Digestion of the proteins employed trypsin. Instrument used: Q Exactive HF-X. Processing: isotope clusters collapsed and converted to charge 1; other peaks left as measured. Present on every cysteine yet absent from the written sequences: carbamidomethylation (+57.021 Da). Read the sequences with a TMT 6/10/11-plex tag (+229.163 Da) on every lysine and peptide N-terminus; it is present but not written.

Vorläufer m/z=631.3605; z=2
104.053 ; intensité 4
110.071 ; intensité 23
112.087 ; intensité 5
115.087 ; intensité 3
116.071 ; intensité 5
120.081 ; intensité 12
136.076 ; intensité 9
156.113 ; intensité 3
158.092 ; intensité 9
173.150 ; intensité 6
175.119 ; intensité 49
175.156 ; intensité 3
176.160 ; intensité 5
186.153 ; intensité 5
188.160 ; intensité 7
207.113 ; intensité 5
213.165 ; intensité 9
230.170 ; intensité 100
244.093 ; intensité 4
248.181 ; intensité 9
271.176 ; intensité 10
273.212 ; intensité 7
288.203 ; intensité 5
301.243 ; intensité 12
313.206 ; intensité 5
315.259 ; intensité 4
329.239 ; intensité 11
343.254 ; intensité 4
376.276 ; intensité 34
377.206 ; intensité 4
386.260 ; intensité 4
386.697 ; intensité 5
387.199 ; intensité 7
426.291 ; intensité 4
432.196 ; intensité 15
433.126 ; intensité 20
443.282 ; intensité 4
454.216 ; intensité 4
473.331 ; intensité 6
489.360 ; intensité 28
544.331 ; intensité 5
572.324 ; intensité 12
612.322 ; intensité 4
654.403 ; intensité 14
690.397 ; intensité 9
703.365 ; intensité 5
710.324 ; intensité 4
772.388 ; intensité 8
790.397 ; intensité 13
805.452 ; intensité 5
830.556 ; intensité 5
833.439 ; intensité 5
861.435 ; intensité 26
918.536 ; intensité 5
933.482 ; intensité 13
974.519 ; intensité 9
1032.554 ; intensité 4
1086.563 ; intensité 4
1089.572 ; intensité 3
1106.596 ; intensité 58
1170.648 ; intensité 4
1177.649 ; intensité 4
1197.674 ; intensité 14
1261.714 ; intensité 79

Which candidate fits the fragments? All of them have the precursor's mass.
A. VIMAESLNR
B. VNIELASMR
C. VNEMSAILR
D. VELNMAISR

C

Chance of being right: 99%
Fragment assignments: 175.119: y1, 288.203: y2, 690.397: y6, 933.482: y8, 329.239: b1, 443.282: b2, 572.324: b3, 703.365: b4, 790.397: b5, 861.435: b6, 974.519: b7, 158.092: y1-NH3, 271.176: y2-NH3, 772.388: b5-H2O, 301.243: a1, 544.331: a3, 833.439: a6, 1261.714: precursor, 104.053: Imm-M, 112.087: Imm-R-NH3, 230.170: intact tag